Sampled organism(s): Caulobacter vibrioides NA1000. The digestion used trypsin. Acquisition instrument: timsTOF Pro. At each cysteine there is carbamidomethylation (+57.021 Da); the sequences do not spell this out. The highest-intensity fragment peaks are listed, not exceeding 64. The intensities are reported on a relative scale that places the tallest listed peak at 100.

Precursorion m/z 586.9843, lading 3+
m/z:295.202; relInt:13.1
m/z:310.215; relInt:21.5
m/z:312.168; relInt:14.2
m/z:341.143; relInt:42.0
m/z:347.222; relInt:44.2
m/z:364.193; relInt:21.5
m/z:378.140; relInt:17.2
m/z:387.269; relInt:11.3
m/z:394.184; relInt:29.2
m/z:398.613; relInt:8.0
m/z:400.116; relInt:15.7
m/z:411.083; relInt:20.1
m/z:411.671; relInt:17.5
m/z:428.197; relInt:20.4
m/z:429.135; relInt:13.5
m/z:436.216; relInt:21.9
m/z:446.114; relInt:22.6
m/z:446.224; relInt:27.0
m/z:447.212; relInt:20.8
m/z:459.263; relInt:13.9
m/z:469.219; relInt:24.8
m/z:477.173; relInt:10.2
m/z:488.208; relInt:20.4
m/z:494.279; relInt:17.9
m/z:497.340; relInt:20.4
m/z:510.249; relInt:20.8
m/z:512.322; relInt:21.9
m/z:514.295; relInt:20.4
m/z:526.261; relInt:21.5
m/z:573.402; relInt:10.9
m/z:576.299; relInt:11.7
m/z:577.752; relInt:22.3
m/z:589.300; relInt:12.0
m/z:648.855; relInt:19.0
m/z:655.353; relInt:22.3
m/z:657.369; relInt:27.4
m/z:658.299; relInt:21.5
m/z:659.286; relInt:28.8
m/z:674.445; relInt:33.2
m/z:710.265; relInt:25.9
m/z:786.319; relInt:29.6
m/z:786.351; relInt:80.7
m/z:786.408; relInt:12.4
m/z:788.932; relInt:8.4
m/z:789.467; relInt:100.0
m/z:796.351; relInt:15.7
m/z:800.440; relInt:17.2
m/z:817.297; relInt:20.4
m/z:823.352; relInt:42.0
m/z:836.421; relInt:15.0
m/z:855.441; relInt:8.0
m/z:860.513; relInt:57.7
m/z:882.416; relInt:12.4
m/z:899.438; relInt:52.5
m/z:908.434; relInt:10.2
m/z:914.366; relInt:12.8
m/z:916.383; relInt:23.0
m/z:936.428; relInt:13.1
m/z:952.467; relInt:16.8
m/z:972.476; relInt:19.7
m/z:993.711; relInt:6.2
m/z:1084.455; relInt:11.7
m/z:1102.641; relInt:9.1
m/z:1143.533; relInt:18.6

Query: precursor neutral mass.
Taking the proton mass 1.00728 off the m/z and then multiplying by 3 gives 1757.931 Da.

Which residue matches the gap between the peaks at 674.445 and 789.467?
A difference of 115.022 is observed; it matches aspartate (D), residue mass 115.027.

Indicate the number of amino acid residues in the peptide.
It contains 16 residues.

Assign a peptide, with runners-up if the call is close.
RGMTPDQLADTLISLK (confidence 99%)

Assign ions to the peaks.
347.222 (y(3)), 446.224 (b(4)), 573.402 (y(5)), 648.855 (y(12)-17^2), 657.369 (y(12)^2), 658.299 (b(6)), 674.445 (y(6)), 786.351 (b(7)), 789.467 (y(7)), 860.513 (y(8)), 882.416 (b(8)-17), 899.438 (b(8)), 952.467 (b(9)-18)

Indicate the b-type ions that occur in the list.
b4, b6, b7 and b8.